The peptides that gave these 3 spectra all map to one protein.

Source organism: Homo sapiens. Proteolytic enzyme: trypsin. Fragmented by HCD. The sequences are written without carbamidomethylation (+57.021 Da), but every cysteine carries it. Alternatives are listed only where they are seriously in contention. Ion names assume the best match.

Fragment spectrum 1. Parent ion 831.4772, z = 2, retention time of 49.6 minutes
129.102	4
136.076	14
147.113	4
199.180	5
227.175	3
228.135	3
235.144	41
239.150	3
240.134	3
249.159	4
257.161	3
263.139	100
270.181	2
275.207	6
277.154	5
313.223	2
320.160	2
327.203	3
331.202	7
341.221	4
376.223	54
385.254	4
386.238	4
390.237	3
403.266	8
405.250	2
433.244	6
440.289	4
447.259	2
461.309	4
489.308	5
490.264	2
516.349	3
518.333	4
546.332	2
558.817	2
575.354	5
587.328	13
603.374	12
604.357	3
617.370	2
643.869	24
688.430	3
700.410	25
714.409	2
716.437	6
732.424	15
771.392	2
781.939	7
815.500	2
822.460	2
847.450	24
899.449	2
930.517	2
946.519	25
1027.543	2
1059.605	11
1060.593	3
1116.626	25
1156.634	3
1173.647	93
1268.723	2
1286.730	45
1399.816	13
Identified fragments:
* 147.113 = y1 +K
* 275.207 = y2 +K
* 403.266 = y3 +Q
* 516.349 = y4 +I
* 732.424 = y6 +ES
* 847.450 = y7 +D
* 946.519 = y8 +V
* 1059.605 = y9 +L
* 1116.626 = y10 +G
* 558.817 = y10++
* 1173.647 = y11 +G
* 587.328 = y11++
* 1286.730 = y12 +L
* 643.869 = y12++
* 1399.816 = y13 +I
* 700.410 = y13++
* 781.939 = y14++ +Y
* 263.139 = b2 +VY
* 376.223 = b3 +I
* 489.308 = b4 +L
* 546.332 = b5 +G
* 716.437 = b7 +GL
* 815.500 = b8 +V
* 129.102 = y1-H2O
* 385.254 = y3-H2O
* 386.238 = y3-NH3
* 714.409 = y6-H2O
* 1268.723 = y12-H2O
* 235.144 = a2
* 461.309 = a4
* 518.333 = a5
* 199.180 = IL-CO internal
* 227.175 = IL internal
* 228.135 = LGG internal
* 249.159 = YI-CO internal
* 257.161 = QK internal
* 270.181 = GLV internal
* 277.154 = YI internal
* 327.203 = GGLV internal
* 341.221 = ILGG internal
* 390.237 = YIL internal
* 447.259 = YILG internal
* 136.076 = immonium Y
Likeliest peptide: VYILGGLVDESIQKK - 99%

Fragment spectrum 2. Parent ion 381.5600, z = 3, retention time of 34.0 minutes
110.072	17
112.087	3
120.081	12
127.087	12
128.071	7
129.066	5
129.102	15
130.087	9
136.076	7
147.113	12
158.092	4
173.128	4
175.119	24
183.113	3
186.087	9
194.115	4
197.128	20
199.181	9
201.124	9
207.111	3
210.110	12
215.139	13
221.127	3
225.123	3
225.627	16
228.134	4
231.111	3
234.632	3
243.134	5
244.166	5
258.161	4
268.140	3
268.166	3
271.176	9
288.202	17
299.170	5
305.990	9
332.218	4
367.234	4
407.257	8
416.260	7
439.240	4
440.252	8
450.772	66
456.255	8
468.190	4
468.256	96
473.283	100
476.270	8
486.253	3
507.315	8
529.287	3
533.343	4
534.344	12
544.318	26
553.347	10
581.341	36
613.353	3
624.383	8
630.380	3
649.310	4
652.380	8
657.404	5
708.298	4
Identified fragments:
* 175.119 = y1 +R
* 288.202 = y2 +I
* 416.260 = y3 +Q
* 473.283 = y4 +G
* 544.318 = y5 +A
* 657.404 = y6 +L
* 407.257 = y7++ +R
* 450.772 = y8++ +S
* 507.315 = y9++ +L
* 243.134 = b2 +EL
* 158.092 = y1-NH3
* 271.176 = y2-NH3
* 456.255 = y4-NH3
* 225.123 = b2-H2O
* 468.256 = b4-H2O
* 234.632 = b4-H2O++
* 581.341 = b5-H2O
* 652.380 = b6-H2O
* 476.270 = b9-NH3++
* 215.139 = a2
* 129.066 = AG internal
* 173.128 = LS-CO internal
* 183.113 = LS-H2O internal
* 186.087 = GQ internal
* 201.124 = LS internal
* 299.170 = GQI internal
* 112.087 = immonium R-NH3
Likeliest peptide: ELSRLAGQIR - 99%

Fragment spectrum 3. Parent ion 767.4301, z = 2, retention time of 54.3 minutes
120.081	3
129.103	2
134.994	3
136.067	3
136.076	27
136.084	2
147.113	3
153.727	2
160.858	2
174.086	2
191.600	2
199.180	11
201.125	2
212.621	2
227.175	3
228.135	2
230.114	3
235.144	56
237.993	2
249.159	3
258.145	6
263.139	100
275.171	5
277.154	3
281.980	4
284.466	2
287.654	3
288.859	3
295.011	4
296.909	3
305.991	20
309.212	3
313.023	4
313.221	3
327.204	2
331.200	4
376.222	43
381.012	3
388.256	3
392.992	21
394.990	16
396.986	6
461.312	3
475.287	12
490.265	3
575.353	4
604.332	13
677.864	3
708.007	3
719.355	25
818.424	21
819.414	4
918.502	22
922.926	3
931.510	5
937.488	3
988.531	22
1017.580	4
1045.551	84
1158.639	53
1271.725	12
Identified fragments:
* 147.113 = y1 +K
* 275.171 = y2 +Q
* 388.256 = y3 +I
* 475.287 = y4 +S
* 604.332 = y5 +E
* 719.355 = y6 +D
* 818.424 = y7 +V
* 931.510 = y8 +L
* 988.531 = y9 +G
* 1045.551 = y10 +G
* 1158.639 = y11 +L
* 1271.725 = y12 +I
* 263.139 = b2 +VY
* 376.222 = b3 +I
* 129.103 = y1-H2O
* 258.145 = y2-NH3
* 235.144 = a2
* 199.180 = IL-CO internal
* 201.125 = SI internal
* 227.175 = IL internal
* 228.135 = LGG internal
* 249.159 = YI-CO internal
* 277.154 = YI internal
* 327.204 = GGLV internal
* 136.076 = immonium Y
Likeliest peptide: VYILGGLVDESIQK - 99%

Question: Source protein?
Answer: tRNA methyltransferase 10 homolog B (TRMT10B, Q6PF06).

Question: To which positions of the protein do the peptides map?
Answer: ELSRLAGQIR (141-150), VYILGGLVDESIQK (227-240), VYILGGLVDESIQKK (227-241).

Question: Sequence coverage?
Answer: 25 of 316 residues, which is 8%.